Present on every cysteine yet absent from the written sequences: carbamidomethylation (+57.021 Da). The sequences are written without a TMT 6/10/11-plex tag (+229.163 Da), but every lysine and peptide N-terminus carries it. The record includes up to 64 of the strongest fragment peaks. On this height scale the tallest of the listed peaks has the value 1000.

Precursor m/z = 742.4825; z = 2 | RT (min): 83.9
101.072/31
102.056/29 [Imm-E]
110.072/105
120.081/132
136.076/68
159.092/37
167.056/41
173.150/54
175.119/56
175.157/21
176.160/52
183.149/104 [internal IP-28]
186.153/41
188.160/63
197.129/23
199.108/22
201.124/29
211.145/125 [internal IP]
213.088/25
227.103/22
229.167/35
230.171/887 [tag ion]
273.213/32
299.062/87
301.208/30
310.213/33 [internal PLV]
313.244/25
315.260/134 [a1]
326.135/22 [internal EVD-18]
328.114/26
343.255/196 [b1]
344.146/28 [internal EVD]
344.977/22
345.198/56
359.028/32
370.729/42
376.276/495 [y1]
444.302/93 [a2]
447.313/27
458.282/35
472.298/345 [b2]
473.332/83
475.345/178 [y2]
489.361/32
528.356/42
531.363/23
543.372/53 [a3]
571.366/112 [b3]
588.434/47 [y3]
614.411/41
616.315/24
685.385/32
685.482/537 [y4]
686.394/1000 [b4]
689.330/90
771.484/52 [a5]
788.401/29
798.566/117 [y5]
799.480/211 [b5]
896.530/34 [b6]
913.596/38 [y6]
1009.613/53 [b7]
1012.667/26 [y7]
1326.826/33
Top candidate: LEVDIPLVK - secure, 99%
Calculated monoisotopic mass: 1482.9427 Da
Precursor mass error: +5.2 ppm
Bonds covered: 8 of 8
Protein's organism: Mus musculus
Measured neutral mass: 1482.950 Da
Residues whose order the peaks leave open: none

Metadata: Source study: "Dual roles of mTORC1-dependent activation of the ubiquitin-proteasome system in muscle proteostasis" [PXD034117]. The sample was obtained from Mus musculus. Sample details: material: skeletal muscle. The proteins were cleaved with trypsin. MS instrument: Q Exactive HF.